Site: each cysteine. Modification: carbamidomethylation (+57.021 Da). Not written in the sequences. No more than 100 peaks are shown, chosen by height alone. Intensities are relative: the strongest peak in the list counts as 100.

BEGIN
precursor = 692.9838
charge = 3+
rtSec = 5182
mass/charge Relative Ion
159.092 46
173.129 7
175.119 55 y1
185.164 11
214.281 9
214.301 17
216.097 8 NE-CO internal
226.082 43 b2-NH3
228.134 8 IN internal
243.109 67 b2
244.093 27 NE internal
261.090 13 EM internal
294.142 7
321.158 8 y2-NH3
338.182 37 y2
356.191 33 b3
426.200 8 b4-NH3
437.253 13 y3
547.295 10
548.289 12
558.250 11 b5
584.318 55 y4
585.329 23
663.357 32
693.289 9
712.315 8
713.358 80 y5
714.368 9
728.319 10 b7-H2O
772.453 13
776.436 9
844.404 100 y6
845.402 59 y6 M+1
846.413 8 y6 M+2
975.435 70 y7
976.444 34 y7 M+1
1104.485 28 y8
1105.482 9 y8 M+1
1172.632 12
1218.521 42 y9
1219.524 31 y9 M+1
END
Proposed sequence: NQLSDSTINEMMEFVYR, 0.99
Modified residues: none
Calculated mass: 2075.9292 Da
Matched intensity: 78%
Bond coverage: 12 of 16
Observed mass: 2075.930 Da

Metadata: The material is from Dreissena polymorpha. For digestion, trypsin was used. The instrument was Q Exactive HF.